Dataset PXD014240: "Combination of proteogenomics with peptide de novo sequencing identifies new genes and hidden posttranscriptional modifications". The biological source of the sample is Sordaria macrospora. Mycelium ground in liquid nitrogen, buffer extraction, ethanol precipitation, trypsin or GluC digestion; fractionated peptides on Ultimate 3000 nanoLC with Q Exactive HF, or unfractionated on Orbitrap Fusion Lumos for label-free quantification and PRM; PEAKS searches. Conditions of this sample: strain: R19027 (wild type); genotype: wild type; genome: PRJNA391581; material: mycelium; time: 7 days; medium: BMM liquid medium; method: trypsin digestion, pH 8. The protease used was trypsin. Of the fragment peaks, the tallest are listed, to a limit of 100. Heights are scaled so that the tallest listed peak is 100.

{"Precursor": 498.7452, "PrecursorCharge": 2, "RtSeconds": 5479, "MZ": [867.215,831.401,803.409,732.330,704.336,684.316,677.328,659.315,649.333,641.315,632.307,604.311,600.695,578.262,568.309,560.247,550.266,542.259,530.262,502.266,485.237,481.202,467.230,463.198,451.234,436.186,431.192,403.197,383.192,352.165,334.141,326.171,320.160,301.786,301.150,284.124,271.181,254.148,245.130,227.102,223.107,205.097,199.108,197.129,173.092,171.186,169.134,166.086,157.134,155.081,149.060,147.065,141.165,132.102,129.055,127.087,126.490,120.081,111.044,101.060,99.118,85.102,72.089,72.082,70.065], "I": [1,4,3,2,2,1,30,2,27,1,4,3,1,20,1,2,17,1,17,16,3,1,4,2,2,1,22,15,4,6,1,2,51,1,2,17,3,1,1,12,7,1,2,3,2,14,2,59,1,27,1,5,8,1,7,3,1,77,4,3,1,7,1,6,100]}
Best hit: VPEGFFPGF
Confidence in the match: high
Not ruled out: none
Modifications: none
Intensity explained: 81%
Bonds covered: 7 of 8
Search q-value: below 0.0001
Protein: Uncharacterized protein (SMACR_03363, A0A8S8ZPW8)
Neutral mass: 995.476 Da
Residues whose order the peaks leave open: V1-P2
Labelled peaks: 70.065: immonium P, 72.082: immonium V, 120.081: immonium F, 127.087: internal PG-CO, 155.081: internal PG, 166.086: y1, 169.134: a2, 197.129: b2, 199.108: internal PE-CO, 205.097: y2-H2O, 223.107: y2, 227.102: internal PE, 245.130: internal FP, 284.124: internal PEG, 320.160: y3, 326.171: b3, 334.141: internal EGF, 352.165: internal GFF, 383.192: b4, 431.192: internal PEGF, 467.230: y4, 502.266: a5, 530.262: b5, 578.262: internal PEGFF, 649.333: a6, 659.315: b6-H2O, 677.328: b6, 803.409: a8, 831.401: b8